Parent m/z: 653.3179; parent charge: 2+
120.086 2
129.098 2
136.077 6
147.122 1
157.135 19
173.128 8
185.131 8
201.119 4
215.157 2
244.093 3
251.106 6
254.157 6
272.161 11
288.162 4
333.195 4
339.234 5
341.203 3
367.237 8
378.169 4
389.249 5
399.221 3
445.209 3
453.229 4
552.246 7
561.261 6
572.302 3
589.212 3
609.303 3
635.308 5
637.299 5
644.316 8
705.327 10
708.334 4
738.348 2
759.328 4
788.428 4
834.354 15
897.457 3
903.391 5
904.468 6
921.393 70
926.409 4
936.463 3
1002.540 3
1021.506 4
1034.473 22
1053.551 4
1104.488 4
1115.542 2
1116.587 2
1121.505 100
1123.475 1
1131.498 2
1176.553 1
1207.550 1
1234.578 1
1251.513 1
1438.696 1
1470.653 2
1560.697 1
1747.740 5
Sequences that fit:
#1 AISISENEEWK [0.99]
Modifications: none; Molecular formula: C57H88N14O21; Matched intensity: 68%
Assigned peaks: a2 = 157.135, b2 = 185.131, int(EN) = 244.093, b3 = 272.161, y2 = 333.195, b4-H2O = 367.237, y3-NH3 = 445.209, y9-H2O^2+ = 552.246, y9^2+ = 561.261, precursor-H2O^2+ = 644.316, y5 = 705.327, y6 = 834.354, y7-H2O = 903.391, y7 = 921.393, y8 = 1034.473, y9-NH3 = 1104.488, y9 = 1121.505, y10 = 1234.578

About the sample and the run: Peptides were generated by digestion with trypsin.